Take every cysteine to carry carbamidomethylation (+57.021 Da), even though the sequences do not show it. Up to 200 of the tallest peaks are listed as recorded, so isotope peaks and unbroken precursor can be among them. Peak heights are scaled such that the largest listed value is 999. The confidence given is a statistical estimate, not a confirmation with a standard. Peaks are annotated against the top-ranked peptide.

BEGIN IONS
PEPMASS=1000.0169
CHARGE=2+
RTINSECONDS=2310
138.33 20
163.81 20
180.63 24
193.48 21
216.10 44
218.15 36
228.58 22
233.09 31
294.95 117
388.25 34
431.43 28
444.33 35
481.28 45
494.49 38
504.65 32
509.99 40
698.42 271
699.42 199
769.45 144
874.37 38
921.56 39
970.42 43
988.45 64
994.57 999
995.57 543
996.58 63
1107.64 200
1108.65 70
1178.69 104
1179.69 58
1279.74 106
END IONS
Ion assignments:
y10 994.57
y10 13C 995.57
y7 698.42
y11 1107.64
y7 13C 699.42
y8 769.45
y13 1279.74
y12 1178.69
y11 13C 1108.65
b10-NH3 988.45
y10 13C2 996.58
y12 13C 1179.69
internal PVNGL 481.28
internal NT 216.10
b9-H2O 874.37
y2 218.15
y4 388.25
b2 233.09
Likeliest peptide: TMNTSGQTALPQAPVNGLAK
Confidence: 90%
Other contenders: none
Mods: none | Molecular formula: C84H143N25O29S | Precursor mass error: -0.6 ppm | Explained intensity: 86% | From protein: KAT8 regulatory NSL complex subunit 1 (KANSL1, Q7Z3B3) | Location: 140-159 | Order taken from the database: T1-M2, N3-Q7, P11-Q12, P14-N16, G17-L18, A19-K20

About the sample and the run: Species sampled: Homo sapiens. Proteolytic enzyme: trypsin. Fragment ions were generated by HCD.